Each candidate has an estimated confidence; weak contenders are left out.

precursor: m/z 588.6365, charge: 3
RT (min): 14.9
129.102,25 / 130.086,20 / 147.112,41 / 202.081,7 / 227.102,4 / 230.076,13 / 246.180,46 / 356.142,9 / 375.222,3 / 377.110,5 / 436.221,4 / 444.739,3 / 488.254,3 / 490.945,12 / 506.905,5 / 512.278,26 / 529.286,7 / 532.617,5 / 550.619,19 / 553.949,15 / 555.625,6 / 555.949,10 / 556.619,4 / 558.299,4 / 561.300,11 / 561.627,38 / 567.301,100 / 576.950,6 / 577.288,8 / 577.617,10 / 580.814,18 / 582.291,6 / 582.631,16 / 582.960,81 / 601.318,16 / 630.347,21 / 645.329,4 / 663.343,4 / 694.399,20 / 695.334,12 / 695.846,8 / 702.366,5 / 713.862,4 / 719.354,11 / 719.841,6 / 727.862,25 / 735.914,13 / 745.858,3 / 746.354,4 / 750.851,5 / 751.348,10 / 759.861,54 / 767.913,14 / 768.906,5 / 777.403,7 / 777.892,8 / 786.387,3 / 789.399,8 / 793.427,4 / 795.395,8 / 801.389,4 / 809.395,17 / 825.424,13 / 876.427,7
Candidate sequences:
* NDM[Oxidation]KVRKSSTPEEVK | confident, 99%
Precursor error: -0.4 ppm | Cleavages seen: 12 of 14 | Organism: Homo sapiens | Neutral mass: 1762.888 Da
Labelled peaks: 567.301 (precursor-CH4SO+++), 582.960 (precursor-NH3+++), 759.861 (b13++), 246.180 (y2), 147.112 (y1), 512.278 (y13+++), 129.102 (y1-H2O), 630.347 (y11++), 130.086 (y1-NH3), 694.399 (y12++), 550.619 (y14+++), 580.814 (y10++), 809.395 (b14++), 582.631 (precursor-H2O+++), 601.318 (y5), 767.913 (y13++), 825.424 (y14++), 735.914 (y13-CH4SO++), 230.076 (b2), 695.334 (b12++), 751.348 (b13-NH3++), 356.142 (int. PEE), 789.399 (y7), 202.081 (a2), 876.427 (y8), 582.291 (b10++), 702.366 (y6), 377.110 (b3), 750.851 (b13-H2O++), 227.102 (int. PE), 793.427 (y14-CH4SO++), 436.221 (b7-NH3++), 375.222 (y3), 444.739 (b7++), 488.254 (b8++)

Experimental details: Source species: Homo sapiens. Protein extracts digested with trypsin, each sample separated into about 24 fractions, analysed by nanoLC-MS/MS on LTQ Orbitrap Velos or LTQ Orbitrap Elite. The fragments were produced by HCD.